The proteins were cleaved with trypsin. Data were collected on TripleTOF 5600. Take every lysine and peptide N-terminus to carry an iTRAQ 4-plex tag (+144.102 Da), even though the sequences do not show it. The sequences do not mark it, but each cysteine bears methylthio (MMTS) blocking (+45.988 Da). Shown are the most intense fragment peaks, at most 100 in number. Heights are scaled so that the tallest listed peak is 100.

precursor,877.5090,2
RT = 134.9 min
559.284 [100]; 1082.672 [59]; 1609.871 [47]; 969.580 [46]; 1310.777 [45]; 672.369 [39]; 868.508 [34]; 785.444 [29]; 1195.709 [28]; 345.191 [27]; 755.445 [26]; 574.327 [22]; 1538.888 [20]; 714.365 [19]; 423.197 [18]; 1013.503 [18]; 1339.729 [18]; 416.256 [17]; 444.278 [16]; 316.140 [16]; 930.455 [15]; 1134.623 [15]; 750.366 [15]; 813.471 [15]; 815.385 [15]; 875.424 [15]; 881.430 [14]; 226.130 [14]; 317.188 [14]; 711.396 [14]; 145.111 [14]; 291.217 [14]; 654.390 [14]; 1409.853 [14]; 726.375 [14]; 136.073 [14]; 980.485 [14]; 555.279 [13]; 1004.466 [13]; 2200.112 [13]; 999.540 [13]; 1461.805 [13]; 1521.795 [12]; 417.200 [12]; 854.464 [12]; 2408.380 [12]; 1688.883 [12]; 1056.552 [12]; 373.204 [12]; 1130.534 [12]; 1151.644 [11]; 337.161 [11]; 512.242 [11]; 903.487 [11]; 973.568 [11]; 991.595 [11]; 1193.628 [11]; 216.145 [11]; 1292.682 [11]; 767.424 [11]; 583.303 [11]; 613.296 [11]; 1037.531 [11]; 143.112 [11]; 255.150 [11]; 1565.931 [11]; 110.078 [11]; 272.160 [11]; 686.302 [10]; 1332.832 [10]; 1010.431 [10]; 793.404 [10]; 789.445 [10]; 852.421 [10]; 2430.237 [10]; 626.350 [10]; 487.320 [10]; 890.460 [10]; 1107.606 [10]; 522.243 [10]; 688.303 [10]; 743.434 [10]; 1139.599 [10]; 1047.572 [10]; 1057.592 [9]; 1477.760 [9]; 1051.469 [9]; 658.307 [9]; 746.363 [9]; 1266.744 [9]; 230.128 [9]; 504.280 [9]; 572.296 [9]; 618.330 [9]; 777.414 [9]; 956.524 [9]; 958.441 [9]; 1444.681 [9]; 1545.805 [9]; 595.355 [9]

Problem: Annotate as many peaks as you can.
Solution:
654.390,y6+
755.445,y7+ +T
868.508,y8+ +L
969.580,y9+ +T
1082.672,y10+ +L
1310.777,y12+ +DI
1409.853,y13+ +V
1538.888,y14+ +E
216.145,b1+ +A
345.191,b2+ +E
559.284,b4+ +VD
672.369,b5+ +I
785.444,b6+ +L
317.188,a2+
416.256,a3+
145.111,tag ion

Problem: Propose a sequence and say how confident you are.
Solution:
* AEVDILTLTATPIPR (high, 99%)

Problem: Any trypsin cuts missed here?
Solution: There are none.